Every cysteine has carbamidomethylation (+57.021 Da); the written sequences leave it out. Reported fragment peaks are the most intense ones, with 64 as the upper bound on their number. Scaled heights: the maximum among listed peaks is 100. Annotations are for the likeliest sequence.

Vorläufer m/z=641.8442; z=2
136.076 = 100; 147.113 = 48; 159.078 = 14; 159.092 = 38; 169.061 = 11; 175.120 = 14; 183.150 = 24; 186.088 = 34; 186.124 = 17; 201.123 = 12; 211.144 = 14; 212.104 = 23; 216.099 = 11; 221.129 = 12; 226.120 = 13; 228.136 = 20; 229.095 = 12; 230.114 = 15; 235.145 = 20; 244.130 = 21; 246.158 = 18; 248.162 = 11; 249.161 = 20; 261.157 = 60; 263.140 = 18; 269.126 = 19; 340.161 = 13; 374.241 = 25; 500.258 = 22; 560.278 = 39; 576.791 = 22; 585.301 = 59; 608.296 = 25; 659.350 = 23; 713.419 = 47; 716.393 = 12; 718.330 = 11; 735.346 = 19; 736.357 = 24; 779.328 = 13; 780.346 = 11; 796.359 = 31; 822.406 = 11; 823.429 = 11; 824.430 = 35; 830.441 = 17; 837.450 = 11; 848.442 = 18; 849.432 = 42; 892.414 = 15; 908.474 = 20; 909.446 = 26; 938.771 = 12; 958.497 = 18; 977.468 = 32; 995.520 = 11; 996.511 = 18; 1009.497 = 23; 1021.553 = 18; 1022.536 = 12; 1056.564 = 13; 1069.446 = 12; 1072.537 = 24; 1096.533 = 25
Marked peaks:
147.113,y1 +K
261.157,y2 +N
374.241,y3 +L
716.393,y6 +NDI
830.441,y7 +N
958.497,y8 +Q
1072.537,y9 +N
585.301,y10^2 +P
211.144,b2 +LP
796.359,b7
909.446,b8 +I
1022.536,b9 +L
244.130,y2-NH3
576.791,y10-NH3^2
779.328,b7-NH3
892.414,b8-NH3
183.150,a2
340.161,int(PNQ)
Best hit: LPNQNNDILNK (99%)
Modified residues: none
Molecular formula: C54H91N17O19
Theoretical neutral mass: 1281.6677 Da
Mass error: +4.8 ppm
Neutral mass: 1281.674 Da
Order taken from the database: N6-D7

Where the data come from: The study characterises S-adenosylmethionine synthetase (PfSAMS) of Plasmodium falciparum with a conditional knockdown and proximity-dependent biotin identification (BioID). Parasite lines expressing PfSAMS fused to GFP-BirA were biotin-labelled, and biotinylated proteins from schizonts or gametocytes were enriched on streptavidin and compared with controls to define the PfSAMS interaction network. Conditions of this sample: organism: Plasmodium falciparum; strain: NF54; extract: streptavidin pull-down of biotinylated proteins; method: nanoLC-MS/MS Orbitrap Exploris 480 DDA positive mode. Digestion of the proteins employed trypsin. Fragmentation by HCD.